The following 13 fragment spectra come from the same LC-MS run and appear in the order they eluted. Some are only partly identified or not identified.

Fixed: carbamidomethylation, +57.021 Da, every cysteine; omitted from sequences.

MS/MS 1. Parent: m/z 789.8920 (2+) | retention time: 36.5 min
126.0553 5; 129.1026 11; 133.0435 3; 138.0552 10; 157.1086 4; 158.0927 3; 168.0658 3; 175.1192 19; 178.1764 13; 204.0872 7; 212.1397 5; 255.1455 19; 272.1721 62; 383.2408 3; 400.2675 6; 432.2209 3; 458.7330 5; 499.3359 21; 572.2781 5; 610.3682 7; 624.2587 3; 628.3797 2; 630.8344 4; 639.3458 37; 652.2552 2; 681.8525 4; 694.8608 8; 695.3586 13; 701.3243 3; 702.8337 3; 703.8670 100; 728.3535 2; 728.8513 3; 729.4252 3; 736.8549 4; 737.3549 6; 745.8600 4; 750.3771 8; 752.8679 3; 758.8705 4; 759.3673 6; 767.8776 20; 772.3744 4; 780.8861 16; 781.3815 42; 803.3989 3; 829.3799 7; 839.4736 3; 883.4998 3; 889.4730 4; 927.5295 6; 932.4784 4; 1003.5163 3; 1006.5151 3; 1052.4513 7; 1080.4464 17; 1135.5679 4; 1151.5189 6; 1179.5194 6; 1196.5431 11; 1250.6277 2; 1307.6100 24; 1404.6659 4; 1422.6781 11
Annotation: -
First choice: no confident match

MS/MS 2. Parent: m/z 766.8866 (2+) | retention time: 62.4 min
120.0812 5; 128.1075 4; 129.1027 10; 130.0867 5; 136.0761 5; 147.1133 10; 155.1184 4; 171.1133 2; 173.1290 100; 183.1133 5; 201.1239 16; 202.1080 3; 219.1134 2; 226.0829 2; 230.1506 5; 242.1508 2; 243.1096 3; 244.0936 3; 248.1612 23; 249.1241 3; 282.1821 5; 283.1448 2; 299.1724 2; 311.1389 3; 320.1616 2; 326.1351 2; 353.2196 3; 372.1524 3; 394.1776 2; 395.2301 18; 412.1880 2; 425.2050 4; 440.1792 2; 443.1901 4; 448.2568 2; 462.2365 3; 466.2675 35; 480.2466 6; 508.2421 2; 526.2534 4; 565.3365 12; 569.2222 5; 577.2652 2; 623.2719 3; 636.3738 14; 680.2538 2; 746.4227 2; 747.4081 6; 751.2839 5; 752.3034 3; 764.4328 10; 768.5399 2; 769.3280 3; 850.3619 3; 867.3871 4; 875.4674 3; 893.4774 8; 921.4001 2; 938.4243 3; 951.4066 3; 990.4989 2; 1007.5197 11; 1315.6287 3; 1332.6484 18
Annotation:
147.1133 y_1
248.1612 y_2
395.2301 y_3
466.2675 y_4
565.3365 y_5
636.3738 y_6
764.4328 y_7
893.4774 y_8
1007.5197 y_9
1332.6484 y_12
201.1239 b_2
526.2534 b_5
129.1027 y_1-H2O
130.0867 y_1-NH3
230.1506 y_2-H2O
448.2568 y_4-H2O
746.4227 y_7-H2O
747.4081 y_7-NH3
875.4674 y_8-H2O
990.4989 y_9-NH3
1315.6287 y_12-NH3
183.1133 b_2-H2O
508.2421 b_5-H2O
623.2719 b_6-NH3
951.4066 b_9-NH3
173.1290 a_2
171.1133 internal-AV
219.1134 internal-AF
226.0829 internal-NE-H2O
242.1508 internal-AVA
244.0936 internal-NE
249.1241 internal-FT
299.1724 internal-QAV
320.1616 internal-AFT
326.1351 internal-D(-18.01)LD
372.1524 internal-NEQ
425.2050 internal-VD(-18.01)LD
440.1792 internal-D(-18.01)LDN
443.1901 internal-NEQA
120.0812 Imm-F
First choice: TVD(-18.01)LDNEQAVAFTK (0.55); or TVDLD(-18.01)NEQAVAFTK (0.35)

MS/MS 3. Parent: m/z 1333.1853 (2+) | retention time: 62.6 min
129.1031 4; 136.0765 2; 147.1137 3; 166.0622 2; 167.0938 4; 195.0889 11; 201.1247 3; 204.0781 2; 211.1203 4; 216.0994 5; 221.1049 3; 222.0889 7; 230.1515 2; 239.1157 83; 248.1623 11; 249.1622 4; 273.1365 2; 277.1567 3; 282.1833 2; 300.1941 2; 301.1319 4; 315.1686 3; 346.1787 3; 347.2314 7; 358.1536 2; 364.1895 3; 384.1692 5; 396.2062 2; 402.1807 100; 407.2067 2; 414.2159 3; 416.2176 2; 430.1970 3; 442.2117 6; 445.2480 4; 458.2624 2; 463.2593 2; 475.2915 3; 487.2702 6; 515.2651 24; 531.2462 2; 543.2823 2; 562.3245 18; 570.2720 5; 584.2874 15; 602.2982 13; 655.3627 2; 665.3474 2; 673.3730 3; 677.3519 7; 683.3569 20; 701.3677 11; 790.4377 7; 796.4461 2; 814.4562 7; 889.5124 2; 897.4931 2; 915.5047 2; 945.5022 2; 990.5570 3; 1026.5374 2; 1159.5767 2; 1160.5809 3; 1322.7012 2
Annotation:
147.1137 y_1
248.1623 y_2
347.2314 y_3
475.2915 y_4
562.3245 y_5
677.3519 y_6
790.4377 y_7
889.5124 y_8
990.5570 y_9
239.1157 b_2
402.1807 b_3
515.2651 b_4
602.2982 b_5
701.3677 b_6
814.4562 b_7
915.5047 b_8
1159.5767 b_10
129.1031 y_1-H2O
230.1515 y_2-H2O
458.2624 y_4-NH3
221.1049 b_2-H2O
384.1692 b_3-H2O
584.2874 b_5-H2O
683.3569 b_6-H2O
796.4461 b_7-H2O
897.4931 b_8-H2O
1026.5374 b_9-H2O
211.1203 a_2
487.2702 a_4
673.3730 a_6
201.1247 internal-IS
216.0994 internal-SQ
249.1622 internal-YI-CO
273.1365 internal-HY-CO
277.1567 internal-YI
282.1833 internal-ISV-H2O
300.1941 internal-ISV
301.1319 internal-HY
315.1686 internal-SQV
346.1787 internal-YIS-H2O
364.1895 internal-YIS
414.2159 internal-HYI
416.2176 internal-SQVT
430.1970 internal-EN(+0.98)GK
463.2593 internal-YISV
136.0765 Imm-Y
First choice: THYISVLTEN(+0.98)GKTTETVLDSQVTK (0.90)
Molecular formula: C115H189N29O43
Calculated monoisotopic mass: 2664.3494 Da

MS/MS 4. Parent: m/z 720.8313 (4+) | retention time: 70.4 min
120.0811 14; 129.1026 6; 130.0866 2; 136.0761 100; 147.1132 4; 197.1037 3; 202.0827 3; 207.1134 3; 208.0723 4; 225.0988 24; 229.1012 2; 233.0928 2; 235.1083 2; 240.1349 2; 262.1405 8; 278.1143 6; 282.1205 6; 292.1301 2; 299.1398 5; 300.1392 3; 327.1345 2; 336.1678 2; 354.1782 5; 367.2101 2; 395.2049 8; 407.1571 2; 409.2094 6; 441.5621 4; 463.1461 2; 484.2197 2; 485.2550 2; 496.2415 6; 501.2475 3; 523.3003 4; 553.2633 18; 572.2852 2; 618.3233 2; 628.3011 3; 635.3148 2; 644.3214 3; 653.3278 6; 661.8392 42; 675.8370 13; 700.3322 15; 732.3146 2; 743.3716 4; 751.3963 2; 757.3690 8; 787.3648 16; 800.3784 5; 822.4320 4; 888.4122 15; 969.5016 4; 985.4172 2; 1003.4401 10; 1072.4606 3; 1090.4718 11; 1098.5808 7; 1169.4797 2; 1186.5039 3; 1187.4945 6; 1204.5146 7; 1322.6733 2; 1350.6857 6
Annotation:
147.1132 y_1
262.1405 y_2
409.2094 y_3
496.2415 y_4
553.2633 y_5
700.3322 y_6
787.3648 y_7
888.4122 y_8
1003.4401 y_9
1090.4718 y_10
1204.5146 y_11
225.0988 b_2
282.1205 b_3
395.2049 b_4
523.3003 b_5
751.3963 b_7
822.4320 b_8
969.5016 b_9
485.2550 b_9²⁺
675.8370 b_13²⁺
757.3690 b_14²⁺
129.1026 y_1-H2O
130.0866 y_1-NH3
1072.4606 y_10-H2O
1186.5039 y_11-H2O
1187.4945 y_11-NH3
197.1037 a_2
367.2101 a_4
202.0827 internal-NS
207.1134 internal-SF-CO
229.1012 internal-PM
235.1083 internal-SF
278.1143 internal-YN
292.1301 internal-SFG
299.1398 internal-YY-CO
300.1392 internal-PMA
327.1345 internal-YY
407.1571 internal-GSFD
120.0811 Imm-F
136.0761 Imm-Y
First choice: SHGLKPMAFND(-18.01)GIYYNSDTSFGSFDK (0.75); or none of these (0.25)

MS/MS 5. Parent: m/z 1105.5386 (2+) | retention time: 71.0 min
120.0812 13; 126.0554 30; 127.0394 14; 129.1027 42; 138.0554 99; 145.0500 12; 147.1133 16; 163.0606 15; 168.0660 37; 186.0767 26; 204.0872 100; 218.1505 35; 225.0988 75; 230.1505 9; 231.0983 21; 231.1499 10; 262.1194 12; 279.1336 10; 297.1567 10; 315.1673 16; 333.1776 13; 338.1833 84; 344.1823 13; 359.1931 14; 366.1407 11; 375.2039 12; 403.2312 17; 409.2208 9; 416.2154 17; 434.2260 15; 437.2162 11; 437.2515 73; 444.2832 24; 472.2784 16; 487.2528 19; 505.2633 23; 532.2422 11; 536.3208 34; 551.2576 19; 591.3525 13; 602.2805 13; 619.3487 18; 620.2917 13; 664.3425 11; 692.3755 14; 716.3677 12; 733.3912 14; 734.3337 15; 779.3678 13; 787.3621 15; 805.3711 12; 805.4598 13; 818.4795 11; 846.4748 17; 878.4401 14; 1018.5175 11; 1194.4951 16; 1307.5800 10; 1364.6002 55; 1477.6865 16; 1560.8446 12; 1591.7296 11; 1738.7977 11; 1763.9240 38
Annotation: -
First choice: no confident match

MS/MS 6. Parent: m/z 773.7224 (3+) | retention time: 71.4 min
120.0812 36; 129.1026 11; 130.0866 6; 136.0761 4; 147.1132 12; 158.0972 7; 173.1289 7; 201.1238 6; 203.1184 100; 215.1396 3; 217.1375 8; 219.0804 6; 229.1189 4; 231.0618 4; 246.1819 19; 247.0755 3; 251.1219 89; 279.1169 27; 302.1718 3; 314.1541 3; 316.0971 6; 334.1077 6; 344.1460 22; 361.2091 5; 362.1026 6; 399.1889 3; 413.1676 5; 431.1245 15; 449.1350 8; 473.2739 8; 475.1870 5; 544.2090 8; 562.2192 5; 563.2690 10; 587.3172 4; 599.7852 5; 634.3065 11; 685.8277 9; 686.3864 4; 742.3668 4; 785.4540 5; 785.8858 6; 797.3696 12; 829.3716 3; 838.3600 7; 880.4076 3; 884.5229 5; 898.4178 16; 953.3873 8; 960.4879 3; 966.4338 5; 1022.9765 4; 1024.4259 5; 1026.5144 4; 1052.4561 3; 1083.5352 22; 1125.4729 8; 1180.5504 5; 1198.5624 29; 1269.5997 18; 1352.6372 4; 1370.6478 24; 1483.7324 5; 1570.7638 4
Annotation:
147.1132 y_1
246.1819 y_2
361.2091 y_3
563.2690 y_5
634.3065 y_6
797.3696 y_7
399.1889 y_7²⁺
898.4178 y_8
1026.5144 y_9
1083.5352 y_10
1198.5624 y_11
599.7852 y_11²⁺
1269.5997 y_12
1370.6478 y_13
685.8277 y_13²⁺
1483.7324 y_14
742.3668 y_14²⁺
129.1026 y_1-H2O
130.0866 y_1-NH3
880.4076 y_8-H2O
1180.5504 y_11-H2O
1352.6372 y_13-H2O
344.1460 internal-LDD
362.1026 internal-DDM
475.1870 internal-LDDM
120.0812 Imm-F
136.0761 Imm-Y
First choice: FLLDDMTITAN(+0.98)GKTYASDDVK (0.90)
Molecular formula: C101H159N23O37S
Calculated monoisotopic mass: 2318.0988 Da

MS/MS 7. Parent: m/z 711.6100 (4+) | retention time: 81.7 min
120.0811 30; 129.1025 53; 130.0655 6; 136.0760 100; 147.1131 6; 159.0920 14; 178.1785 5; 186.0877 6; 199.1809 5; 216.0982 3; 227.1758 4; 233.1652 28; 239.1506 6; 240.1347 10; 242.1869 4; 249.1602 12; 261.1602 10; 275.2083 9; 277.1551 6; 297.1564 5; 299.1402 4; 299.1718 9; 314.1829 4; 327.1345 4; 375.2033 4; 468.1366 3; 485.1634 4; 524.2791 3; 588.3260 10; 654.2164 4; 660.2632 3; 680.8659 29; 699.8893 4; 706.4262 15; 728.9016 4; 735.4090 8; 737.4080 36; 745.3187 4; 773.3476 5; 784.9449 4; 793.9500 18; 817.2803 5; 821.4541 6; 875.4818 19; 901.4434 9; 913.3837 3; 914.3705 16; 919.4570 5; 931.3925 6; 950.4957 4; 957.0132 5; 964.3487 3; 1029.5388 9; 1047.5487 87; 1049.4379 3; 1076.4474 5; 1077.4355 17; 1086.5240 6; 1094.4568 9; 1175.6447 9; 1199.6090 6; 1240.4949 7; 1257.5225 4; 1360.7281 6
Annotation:
147.1131 y_1
275.2083 y_2
706.4262 y_7
821.4541 y_8
950.4957 y_9
1047.5487 y_10
524.2791 y_10²⁺
1175.6447 y_11
588.3260 y_11²⁺
1360.7281 y_13
680.8659 y_13²⁺
737.4080 y_14²⁺
793.9500 y_15²⁺
875.4818 y_16²⁺
957.0132 y_17²⁺
261.1602 b_2
375.2033 b_3
745.3187 b_7
931.3925 b_8
1094.4568 b_9
1257.5225 b_10
129.1025 y_1-H2O
1029.5388 y_10-H2O
728.9016 y_14-NH3²⁺
784.9449 y_15-H2O²⁺
913.3837 b_8-H2O
914.3705 b_8-NH3
1076.4474 b_9-H2O
1077.4355 b_9-NH3
1240.4949 b_10-NH3
233.1652 a_2
186.0877 internal-GQ
199.1809 internal-IL-CO
216.0982 internal-NT
227.1758 internal-IL
242.1869 internal-LK
249.1602 internal-YI-CO
277.1551 internal-YI
299.1402 internal-YY-CO
299.1718 internal-LGQ
314.1829 internal-GQK
327.1345 internal-YY
120.0811 Imm-F
136.0760 Imm-Y
159.0920 Imm-W
First choice: FLNTN(-17.03)GDWYYILGQKPEDGGGFLKK (0.60); or FLN(-17.03)TNGDWYYILGQKPEDGGGFLKK (0.10); or none of these (0.30)

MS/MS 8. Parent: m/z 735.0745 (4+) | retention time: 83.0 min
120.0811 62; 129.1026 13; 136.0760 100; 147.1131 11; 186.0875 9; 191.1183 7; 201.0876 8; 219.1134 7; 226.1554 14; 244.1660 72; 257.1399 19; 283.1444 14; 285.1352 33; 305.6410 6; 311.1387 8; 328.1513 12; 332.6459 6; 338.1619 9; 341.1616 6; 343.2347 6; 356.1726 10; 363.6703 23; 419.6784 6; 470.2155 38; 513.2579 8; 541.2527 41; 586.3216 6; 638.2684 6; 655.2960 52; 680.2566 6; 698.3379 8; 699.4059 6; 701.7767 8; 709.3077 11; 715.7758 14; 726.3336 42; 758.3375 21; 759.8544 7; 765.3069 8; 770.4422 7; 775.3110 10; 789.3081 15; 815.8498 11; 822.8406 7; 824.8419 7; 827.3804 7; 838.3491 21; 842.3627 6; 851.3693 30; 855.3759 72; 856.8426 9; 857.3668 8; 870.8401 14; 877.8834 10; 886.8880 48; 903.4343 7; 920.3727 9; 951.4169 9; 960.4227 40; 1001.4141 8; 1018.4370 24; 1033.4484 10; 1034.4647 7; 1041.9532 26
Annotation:
147.1131 y_1
244.1660 y_2
343.2347 y_3
586.3216 y_5
699.4059 y_6
770.4422 y_7
758.3375 y_13²⁺
815.8498 y_14²⁺
851.3693 y_15²⁺
886.8880 y_16²⁺
960.4227 y_17²⁺
1041.9532 y_18²⁺
285.1352 b_2
356.1726 b_3
470.2155 b_4
541.2527 b_5
655.2960 b_6
328.1513 b_6²⁺
726.3336 b_7
363.6703 b_7²⁺
855.3759 b_8
1018.4370 b_9
129.1026 y_1-H2O
226.1554 y_2-H2O
842.3627 y_15-H2O²⁺
877.8834 y_16-H2O²⁺
951.4169 y_17-H2O²⁺
1033.4484 y_18-NH3²⁺
338.1619 b_3-H2O
638.2684 b_6-NH3
709.3077 b_7-NH3
838.3491 b_8-NH3
419.6784 b_8-NH3²⁺
1001.4141 b_9-NH3
257.1399 a_2
513.2579 a_5
698.3379 a_7
827.3804 a_8
186.0875 internal-AN
191.1183 internal-FA-CO
201.0876 internal-AE
219.1134 internal-FA
283.1444 internal-YF-CO
311.1387 internal-YF
120.0811 Imm-F
136.0760 Imm-Y
First choice: HFANANAEYFAADYESAEQALNEVPK, carrying a calcium ion in place of two protons (+37.947 Da) at an undetermined site (0.90)

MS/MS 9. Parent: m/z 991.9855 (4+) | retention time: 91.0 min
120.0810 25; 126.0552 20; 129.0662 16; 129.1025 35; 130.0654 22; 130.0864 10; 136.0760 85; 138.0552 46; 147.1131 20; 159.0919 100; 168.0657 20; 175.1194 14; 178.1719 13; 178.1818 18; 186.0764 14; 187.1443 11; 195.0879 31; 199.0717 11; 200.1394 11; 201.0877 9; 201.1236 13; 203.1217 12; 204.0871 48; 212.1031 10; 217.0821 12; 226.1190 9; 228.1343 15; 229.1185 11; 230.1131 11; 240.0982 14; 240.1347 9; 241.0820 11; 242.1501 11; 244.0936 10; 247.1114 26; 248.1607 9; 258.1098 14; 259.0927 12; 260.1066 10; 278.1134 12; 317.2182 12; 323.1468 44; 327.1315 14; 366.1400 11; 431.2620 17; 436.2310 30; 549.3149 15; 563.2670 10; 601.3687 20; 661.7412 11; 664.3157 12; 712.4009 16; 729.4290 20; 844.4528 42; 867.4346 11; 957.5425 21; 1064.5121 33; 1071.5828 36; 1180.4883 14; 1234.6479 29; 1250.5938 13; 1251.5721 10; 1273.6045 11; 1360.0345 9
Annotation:
147.1131 y_1
317.2182 y_3
431.2620 y_4
601.3687 y_6
729.4290 y_7
844.4528 y_8
957.5425 y_9
1071.5828 y_10
1234.6479 y_11
195.0879 b_2
323.1468 b_3
436.2310 b_4
549.3149 b_5
1064.5121 b_10
1250.5938 b_11
1273.6045 b_34³⁺
129.1025 y_1-H2O
130.0864 y_1-NH3
712.4009 y_7-NH3
200.1394 internal-LN-CO
201.1236 internal-LD-CO
228.1343 internal-LN
229.1185 internal-LD
242.1501 internal-QI
244.0936 internal-DQ
278.1134 internal-YN
136.0760 Imm-Y
159.0919 Imm-W
First choice: GHQILNTNDAWYYVLGRN(+0.98)ADGQGWYNLDQGLNGIK (0.40); or GHQILNTNDAWYYVLGRNADGQGWYNLDQGLNGIK picked at isotope +1 (0.40); or GHQILNTNDAWYYVLGRNADGQ(+0.98)GWYNLDQGLNGIK (0.10)

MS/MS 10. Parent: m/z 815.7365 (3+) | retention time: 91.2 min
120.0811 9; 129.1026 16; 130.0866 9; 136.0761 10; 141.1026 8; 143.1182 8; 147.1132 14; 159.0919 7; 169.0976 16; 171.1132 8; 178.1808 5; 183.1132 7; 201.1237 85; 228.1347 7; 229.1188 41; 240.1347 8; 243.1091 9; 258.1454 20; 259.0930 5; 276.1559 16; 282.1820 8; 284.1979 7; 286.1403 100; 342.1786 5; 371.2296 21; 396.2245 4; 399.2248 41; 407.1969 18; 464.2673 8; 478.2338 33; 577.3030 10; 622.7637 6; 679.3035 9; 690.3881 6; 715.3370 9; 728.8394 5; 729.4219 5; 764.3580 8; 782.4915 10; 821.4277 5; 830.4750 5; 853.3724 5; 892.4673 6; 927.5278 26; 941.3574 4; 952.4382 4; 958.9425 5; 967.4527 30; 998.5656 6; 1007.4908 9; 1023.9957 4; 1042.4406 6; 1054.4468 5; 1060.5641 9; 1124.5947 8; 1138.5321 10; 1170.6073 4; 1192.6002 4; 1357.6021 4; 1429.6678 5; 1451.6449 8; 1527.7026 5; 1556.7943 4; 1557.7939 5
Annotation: -
First choice: unknown

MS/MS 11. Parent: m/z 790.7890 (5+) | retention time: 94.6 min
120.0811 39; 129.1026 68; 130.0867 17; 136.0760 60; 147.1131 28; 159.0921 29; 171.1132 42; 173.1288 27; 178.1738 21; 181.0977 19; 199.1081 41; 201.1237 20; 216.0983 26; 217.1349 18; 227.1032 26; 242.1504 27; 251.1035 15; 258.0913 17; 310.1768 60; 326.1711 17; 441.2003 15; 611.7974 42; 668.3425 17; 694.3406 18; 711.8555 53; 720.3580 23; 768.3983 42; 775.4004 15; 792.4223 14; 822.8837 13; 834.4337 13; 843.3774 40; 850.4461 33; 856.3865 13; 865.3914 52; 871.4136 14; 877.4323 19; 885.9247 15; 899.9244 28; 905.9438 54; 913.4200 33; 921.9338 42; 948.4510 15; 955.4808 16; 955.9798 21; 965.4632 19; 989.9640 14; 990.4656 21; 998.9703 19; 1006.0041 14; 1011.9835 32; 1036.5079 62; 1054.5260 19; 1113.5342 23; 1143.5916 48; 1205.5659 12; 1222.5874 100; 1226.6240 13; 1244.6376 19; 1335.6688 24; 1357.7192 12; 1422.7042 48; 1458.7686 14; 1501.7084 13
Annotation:
147.1131 y_1
310.1768 y_2
694.3406 y_6
850.4461 y_7
965.4632 y_8
1036.5079 y_9
1222.5874 y_10
611.7974 y_10²⁺
1335.6688 y_11
668.3425 y_11²⁺
1422.7042 y_12
711.8555 y_12²⁺
768.3983 y_13²⁺
877.4323 y_15²⁺
905.9438 y_16²⁺
955.4808 y_17²⁺
1006.0041 y_18²⁺
1054.5260 y_19²⁺
199.1081 b_2
865.3914 b_15²⁺
921.9338 b_16²⁺
129.1026 y_1-H2O
130.0867 y_1-NH3
948.4510 y_8-NH3
1205.5659 y_10-NH3
181.0977 b_2-H2O
856.3865 b_15-H2O²⁺
913.4200 b_16-NH3²⁺
1011.9835 b_18-H2O²⁺
171.1132 a_2
173.1288 internal-TV-CO
201.1237 internal-TV
242.1504 internal-QL
326.1711 internal-DLP
120.0811 Imm-F
136.0760 Imm-Y
159.0921 Imm-W
955.9798 y_17²⁺ iso1
First choice: TPFNQLASTKYPEVDLPTVGSMLSIWADRPSAEYK with a calcium ion in place of two protons (+37.947 Da) (unlocalised) (0.90)

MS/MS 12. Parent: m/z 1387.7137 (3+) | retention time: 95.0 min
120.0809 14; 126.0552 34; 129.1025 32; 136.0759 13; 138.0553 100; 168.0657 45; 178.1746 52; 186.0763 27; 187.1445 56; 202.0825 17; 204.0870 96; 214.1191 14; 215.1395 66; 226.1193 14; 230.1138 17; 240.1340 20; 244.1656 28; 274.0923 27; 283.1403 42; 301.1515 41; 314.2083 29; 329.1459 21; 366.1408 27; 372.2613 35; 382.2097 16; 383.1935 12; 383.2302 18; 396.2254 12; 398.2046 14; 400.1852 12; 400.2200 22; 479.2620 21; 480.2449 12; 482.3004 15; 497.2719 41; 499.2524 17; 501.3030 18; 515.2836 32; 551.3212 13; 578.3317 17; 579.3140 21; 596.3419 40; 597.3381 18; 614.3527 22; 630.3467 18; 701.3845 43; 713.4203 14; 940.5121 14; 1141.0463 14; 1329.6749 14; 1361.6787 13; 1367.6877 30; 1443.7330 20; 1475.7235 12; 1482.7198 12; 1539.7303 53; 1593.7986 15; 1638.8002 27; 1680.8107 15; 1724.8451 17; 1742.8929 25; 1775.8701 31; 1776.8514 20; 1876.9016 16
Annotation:
244.1656 y_2
372.2613 y_3
501.3030 y_4
630.3467 y_5
701.3845 y_6
1367.6877 y_13
1482.7198 y_14
1539.7303 y_15
1638.8002 y_16
1775.8701 y_17
1876.9016 y_18
1141.0463 y_22²⁺
1475.7235 y_28²⁺
1724.8451 y_33²⁺
215.1395 b_2
314.2083 b_3
515.2836 b_5
614.3527 b_6
713.4203 b_7
129.1025 y_1-H2O
1443.7330 y_28-CH4SO²⁺
1680.8107 y_32-NH3²⁺
497.2719 b_5-H2O
596.3419 b_6-H2O
187.1445 a_2
283.1403 internal-VNS-H2O
301.1515 internal-VNS
329.1459 internal-AQE
400.1852 internal-AQEA
400.2200 internal-VNSV
First choice: TLVNSVVAQEAVTQIVEVGTM(+15.99)VTHVGDEN(-17.03)GQAAIAEEKPK (0.25); or TLVNSVVAQEAVTQIVEVGTM(+15.99)VTHVGDENGQ(-17.03)AAIAEEKPK (0.10); or none of these (0.65)

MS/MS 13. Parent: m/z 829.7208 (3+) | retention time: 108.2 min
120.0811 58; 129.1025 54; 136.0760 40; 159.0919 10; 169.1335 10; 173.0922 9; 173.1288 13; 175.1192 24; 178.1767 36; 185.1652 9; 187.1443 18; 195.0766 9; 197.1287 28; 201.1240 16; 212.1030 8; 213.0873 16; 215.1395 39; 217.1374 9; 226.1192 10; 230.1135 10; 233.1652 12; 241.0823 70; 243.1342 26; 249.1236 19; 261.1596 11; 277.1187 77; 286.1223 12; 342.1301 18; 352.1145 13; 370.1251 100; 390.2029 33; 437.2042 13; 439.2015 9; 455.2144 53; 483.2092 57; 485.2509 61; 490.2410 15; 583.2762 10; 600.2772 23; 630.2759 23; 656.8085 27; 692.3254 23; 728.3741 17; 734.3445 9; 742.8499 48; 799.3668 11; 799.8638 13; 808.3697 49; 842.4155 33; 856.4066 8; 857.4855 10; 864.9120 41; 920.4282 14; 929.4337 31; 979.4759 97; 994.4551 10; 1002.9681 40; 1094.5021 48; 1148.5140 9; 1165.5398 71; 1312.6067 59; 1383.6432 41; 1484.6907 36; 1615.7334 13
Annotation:
175.1192 y_1
485.2509 y_3
600.2772 y_4
728.3741 y_5
842.4155 y_6
979.4759 y_7
490.2410 y_7²⁺
1094.5021 y_8
1165.5398 y_9
583.2762 y_9²⁺
1312.6067 y_10
656.8085 y_10²⁺
1383.6432 y_11
692.3254 y_11²⁺
1484.6907 y_12
742.8499 y_12²⁺
1615.7334 y_13
808.3697 y_13²⁺
864.9120 y_14²⁺
929.4337 y_15²⁺
1002.9681 y_16²⁺
370.1251 b_3
483.2092 b_4
630.2759 b_5
1148.5140 y_9-NH3
799.3668 y_13-H2O²⁺
799.8638 y_13-NH3²⁺
856.4066 y_14-NH3²⁺
920.4282 y_15-H2O²⁺
994.4551 y_16-NH3²⁺
241.0823 b_2-H2O
352.1145 b_3-H2O
342.1301 a_3
455.2144 a_4
173.0922 internal-TA
215.1395 internal-EL-CO
233.1652 internal-IF-CO
243.1342 internal-EL
249.1236 internal-FE-CO
261.1596 internal-IF
277.1187 internal-FE
390.2029 internal-IFE
120.0811 Imm-F
136.0760 Imm-Y
First choice: EEE(-18.01)IFELMTAFADHNKDYFR (0.30); or E(-18.01)EEIFELMTAFADHNKDYFR (0.30); or EE(-18.01)EIFELMTAFADHNKDYFR (0.30)

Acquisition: Protease for the digest: trypsin. Mass spectrometer Orbitrap Fusion Lumos, fragmentation HCD.